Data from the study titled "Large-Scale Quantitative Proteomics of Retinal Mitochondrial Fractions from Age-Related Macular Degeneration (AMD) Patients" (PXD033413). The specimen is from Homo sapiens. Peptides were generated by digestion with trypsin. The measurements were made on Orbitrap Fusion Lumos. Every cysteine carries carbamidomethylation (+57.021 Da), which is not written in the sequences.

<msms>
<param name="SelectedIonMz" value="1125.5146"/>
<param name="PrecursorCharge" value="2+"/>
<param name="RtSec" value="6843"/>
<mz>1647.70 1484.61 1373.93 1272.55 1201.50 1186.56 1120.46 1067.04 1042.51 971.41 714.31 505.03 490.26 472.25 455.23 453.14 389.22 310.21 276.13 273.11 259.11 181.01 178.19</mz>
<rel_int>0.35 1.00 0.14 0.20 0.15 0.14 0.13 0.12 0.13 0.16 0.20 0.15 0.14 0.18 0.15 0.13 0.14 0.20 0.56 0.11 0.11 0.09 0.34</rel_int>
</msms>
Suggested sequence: FQLTLYPDATEGEAYADMSK
Certainty: 0.90
Mods: none | Chemical formula: C100H148N22O35S | Calculated monoisotopic mass: 2249.0198 Da | Source protein: Intermembrane lipid transfer protein VPS13C (VPS13C, Q709C8) | Position in protein: 1672-1691 | Organism: Homo sapiens | Neutral mass: 2249.015 Da
Ion assignments: 259.11 (b2-17); 276.13 (b2); 389.22 (b3); 472.25 (b4-18); 490.26 (b4); 714.31 (y6); 971.41 (y9); 1201.50 (y11); 1272.55 (y12); 1484.61 (y14); 1647.70 (y15)